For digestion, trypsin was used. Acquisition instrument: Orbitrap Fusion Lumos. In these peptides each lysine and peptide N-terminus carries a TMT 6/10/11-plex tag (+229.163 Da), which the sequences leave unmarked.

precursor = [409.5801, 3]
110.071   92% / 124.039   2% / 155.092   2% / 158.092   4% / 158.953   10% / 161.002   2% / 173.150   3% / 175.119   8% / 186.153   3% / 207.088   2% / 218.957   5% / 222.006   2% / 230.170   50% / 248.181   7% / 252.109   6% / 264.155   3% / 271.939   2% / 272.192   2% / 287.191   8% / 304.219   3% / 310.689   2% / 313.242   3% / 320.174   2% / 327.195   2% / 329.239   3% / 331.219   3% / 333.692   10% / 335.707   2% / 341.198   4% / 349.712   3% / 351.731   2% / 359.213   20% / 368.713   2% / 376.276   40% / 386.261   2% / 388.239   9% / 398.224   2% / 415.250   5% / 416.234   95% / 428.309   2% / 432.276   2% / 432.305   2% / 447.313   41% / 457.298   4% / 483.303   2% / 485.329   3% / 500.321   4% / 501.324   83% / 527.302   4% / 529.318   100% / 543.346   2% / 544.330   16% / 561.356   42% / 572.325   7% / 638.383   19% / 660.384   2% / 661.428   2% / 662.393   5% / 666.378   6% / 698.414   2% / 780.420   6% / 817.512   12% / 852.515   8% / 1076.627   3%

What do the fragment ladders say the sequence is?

At charge 3+, a precursor m/z of 409.5801 gives a neutral mass of 1225.718 Da.

From a start of water plus a proton (19.018), the y ions read from the C-terminal end:
y1 376.276: +357.258 = K(+229.16)
y2 447.313: +71.037 = A
y3 561.356: +114.043 = N
y4 698.414: +137.058 = H
Last y ion to whole peptide (MH+): 528.31 = a gap that fits L/I + W, after taking off the terminal +229.16 (order open)

Reading from the N-terminal end, the b series starts at a proton (1.007):
b1 359.213: +358.206 = E with the terminal +229.16
b2 416.234: +57.021 = G
b3 529.318: +113.084 = L/I
b4 666.378: +137.060 = H
b5 780.420: +114.042 = N
MH+ less water exceeds the last b ion by 428.30, corresponding to a gap that fits A + K(+229.16) (order open)

It matches EGLHNAK, which is 1225.718 Da by calculation. The ladders do not distinguish L from I.

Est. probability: 0.99
Marked peaks: y(1) (376.28); y(2) (447.31); y(3) (561.36); y(4) (698.41); y(4)²⁺ (349.71); b(1) (359.21); b(2) (416.23); b(3) (529.32); b(4) (666.38); b(4)²⁺ (333.69); b(5) (780.42); y(3)-H2O (543.35); y(3)-NH3 (544.33); y(4)-NH3²⁺ (341.20); b(2)-H2O (398.22); a(1) (331.22); a(2) (388.24); a(3) (501.32); a(4) (638.38); int. HN (252.11); imm. H (110.07); whole tag (230.17)